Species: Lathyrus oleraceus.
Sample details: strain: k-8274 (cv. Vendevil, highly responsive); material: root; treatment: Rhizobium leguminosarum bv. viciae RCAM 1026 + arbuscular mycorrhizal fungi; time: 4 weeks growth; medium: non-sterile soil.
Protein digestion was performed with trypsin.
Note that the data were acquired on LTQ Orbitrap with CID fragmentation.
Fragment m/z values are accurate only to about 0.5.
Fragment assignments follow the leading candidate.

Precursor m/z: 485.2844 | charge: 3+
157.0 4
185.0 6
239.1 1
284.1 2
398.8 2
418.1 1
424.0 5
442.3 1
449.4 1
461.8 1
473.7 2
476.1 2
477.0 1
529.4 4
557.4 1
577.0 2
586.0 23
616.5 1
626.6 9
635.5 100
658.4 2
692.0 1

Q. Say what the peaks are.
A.
y6+	658.4
y9++	529.4
y10++	586.0
y11++	635.5
y11+++	424.0
b2+	185.0
y10-H2O++	577.0
y11-H2O++	626.6
a2+	157.0

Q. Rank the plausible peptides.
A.
  ALVIRNETDVVPK: 0.99

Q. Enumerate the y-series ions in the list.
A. y6, y9, y10 and y11.

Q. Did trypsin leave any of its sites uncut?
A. The peptide has 1, after R5.

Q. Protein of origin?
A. Phospholipase A1 (KIW84_073074, A0A9D4VQ94, Pisum sativum), residues 273 to 285.

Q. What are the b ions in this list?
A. b2.